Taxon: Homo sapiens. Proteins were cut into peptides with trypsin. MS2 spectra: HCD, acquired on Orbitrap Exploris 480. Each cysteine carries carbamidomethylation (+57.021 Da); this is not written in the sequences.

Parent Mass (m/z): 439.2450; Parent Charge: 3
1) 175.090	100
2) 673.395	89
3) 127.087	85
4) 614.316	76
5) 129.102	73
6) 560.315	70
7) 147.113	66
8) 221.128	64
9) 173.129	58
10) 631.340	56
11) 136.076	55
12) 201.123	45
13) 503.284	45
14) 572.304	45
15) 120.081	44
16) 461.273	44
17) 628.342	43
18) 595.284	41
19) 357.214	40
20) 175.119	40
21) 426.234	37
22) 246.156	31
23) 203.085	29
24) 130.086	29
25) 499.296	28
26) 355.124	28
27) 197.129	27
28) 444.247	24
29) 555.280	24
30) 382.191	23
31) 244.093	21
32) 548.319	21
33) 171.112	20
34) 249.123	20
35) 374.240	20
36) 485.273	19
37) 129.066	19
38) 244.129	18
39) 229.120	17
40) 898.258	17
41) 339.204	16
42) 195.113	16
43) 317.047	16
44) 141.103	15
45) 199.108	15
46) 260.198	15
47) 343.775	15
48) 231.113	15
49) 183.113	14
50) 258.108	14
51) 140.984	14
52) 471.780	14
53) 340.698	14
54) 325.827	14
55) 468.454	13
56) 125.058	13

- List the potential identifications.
  KDLSQLQENLK
Confidence in the match: 0.99

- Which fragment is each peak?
  147.113: y1+; 260.198: y2+; 374.240: y3+; 503.284: y4+; 631.340: y5+; 244.129: b2+; 357.214: b3+; 444.247: b4+; 572.304: b5+; 129.102: y1-H2O+; 130.086: y1-NH3+; 485.273: y4-H2O+; 614.316: y5-NH3+; 339.204: b3-H2O+; 426.234: b4-H2O+; 555.280: b5-NH3+

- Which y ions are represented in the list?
  y1, y2, y3, y4 and y5.

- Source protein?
  Cell division cycle and apoptosis regulator protein 1 (CCAR1, Q8IX12), residues 1088 to 1098.

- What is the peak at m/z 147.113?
  The m/z 147.113 peak is y1+, meaning the last residue (K), charge 1+.

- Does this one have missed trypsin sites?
  1 missed, following K1.